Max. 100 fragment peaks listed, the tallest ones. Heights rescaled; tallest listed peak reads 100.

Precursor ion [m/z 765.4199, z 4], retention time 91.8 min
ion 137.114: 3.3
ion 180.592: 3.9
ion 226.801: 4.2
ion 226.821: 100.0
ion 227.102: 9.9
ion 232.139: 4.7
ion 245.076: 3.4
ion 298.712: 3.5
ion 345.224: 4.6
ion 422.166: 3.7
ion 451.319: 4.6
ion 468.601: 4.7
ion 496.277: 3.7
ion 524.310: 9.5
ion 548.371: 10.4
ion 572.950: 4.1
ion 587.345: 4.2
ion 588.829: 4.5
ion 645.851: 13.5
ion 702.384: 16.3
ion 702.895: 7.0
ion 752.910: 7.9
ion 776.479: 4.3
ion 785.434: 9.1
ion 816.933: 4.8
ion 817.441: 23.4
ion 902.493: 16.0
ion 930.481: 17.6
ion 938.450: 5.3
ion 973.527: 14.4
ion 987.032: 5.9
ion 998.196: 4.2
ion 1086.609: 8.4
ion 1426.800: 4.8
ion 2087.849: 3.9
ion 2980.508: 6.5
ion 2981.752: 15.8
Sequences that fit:
1. (tmtpro)-M(ox)YK(tmtpro)ENITEPEILASLDELIGR [99%]
Modified residues: a TMTpro tag on the N-terminus, oxidation on M1 and a TMTpro tag on K3
Elemental formula: C123[13C]14H226N28[15N]4O43S
Calculated monoisotopic mass: 3057.6553 Da
Backbone bonds with an ion: 13 of 20
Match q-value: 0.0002
Precursor neutral mass: 3057.650 Da
Ion assignments: 227.102: internal EP, 232.139: y2, 245.076: internal DE, 345.224: y3, 524.310: b3^2, 587.345: y5, 588.829: b4^2, 645.851: b5^2, 702.384: y6, 752.910: b7^2, 817.441: b8^2, 902.493: y8, 930.481: b10^2, 973.527: y9, 987.032: b11^2, 1086.609: y10

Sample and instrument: Protease used: trypsin. MS/MS acquired on Orbitrap Fusion Lumos.